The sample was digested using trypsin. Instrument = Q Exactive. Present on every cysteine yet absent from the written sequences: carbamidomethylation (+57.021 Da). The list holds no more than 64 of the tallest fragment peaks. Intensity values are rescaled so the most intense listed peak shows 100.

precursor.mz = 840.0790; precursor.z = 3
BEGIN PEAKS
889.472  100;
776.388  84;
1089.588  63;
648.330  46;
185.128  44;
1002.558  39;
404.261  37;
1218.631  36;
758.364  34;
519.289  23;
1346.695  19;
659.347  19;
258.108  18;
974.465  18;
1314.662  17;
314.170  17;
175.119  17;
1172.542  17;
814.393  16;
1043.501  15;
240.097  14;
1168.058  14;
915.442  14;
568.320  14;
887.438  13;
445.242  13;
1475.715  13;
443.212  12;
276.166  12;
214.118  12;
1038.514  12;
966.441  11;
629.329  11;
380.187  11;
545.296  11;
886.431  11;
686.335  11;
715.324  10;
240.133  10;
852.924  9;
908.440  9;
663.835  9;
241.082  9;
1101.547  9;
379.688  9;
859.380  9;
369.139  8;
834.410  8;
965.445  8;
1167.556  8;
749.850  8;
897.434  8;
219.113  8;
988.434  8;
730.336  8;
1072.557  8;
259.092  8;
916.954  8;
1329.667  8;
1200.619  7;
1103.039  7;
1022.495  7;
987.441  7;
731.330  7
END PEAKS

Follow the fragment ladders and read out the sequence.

A neutral mass of 2517.215 Da follows from the precursor at m/z 840.0790 with charge 3+.

y series, reading in from the C-terminus, initial value water plus a proton (19.018):
y1 175.119: +156.101 = R
y2 276.166: +101.047 = T
y3 404.261: +128.095 = K
y4 519.289: +115.028 = D
y5 648.330: +129.041 = E
y6 776.388: +128.058 = Q
y7 889.472: +113.084 = L/I
y8 1002.558: +113.086 = L/I
y9 1089.588: +87.030 = S
y10 1218.631: +129.043 = E
y11 1346.695: +128.064 = Q
Beyond the last y ion, up to the whole peptide (MH+): 1171.53 = an unassigned stretch

b series (read from the N-terminus; start 1.007, a proton):
b2 185.128: +184.121 = tentatively A + L/I, order unknown
b3 314.170: +129.042 = E
b4 443.212: +129.042 = E
b6 686.335: +243.123 = tentatively D + K, or R + S, order unknown
b7 814.393: +128.058 = Q
b8 915.442: +101.049 = T
b9 1043.501: +128.059 = Q
b10 1172.542: +129.041 = E

The steps fix <gap 184.121>EE<gap 243.123>QTQEQESLLQEDKTR, where a mass stands for residues that they leave open. Any L could be I.

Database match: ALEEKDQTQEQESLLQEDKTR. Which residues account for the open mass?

- AL: calculated 184.121, observed 184.121
- KD: calculated 243.122, observed 243.123
The whole peptide comes to 2517.219 Da, against 2517.215 measured.

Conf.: confident, 99%
Peak annotations: 175.119: y1 +R, 276.166: y2 +T, 404.261: y3 +K, 519.289: y4 +D, 648.330: y5 +E, 776.388: y6 +Q, 889.472: y7 +L, 445.242: y7²⁺, 1002.558: y8 +L, 1089.588: y9 +S, 545.296: y9²⁺, 1218.631: y10 +E, 1346.695: y11 +Q, 852.924: y14²⁺ +TQE, 916.954: y15²⁺ +Q, 974.465: y16²⁺ +D, 1038.514: y17²⁺ +K, 1103.039: y18²⁺ +E, 1167.556: y19²⁺ +E, 185.128: b2 +AL, 314.170: b3 +E, 443.212: b4 +E, 686.335: b6 +KD, 814.393: b7 +Q, 915.442: b8 +T, 1043.501: b9 +Q, 1172.542: b10 +E, 715.324: b12²⁺ +QE, 380.187: y6-NH3²⁺, 1072.557: y9-NH3, 1200.619: y10-H2O, 1329.667: y11-NH3, 908.440: y15-NH3²⁺, 897.434: b8-H2O, 834.410: parent-NH3³⁺, 240.097: internal QE-H2O, 241.082: internal EE-H2O, 258.108: internal QE, 259.092: internal EE, 1168.058: y19²⁺ M+1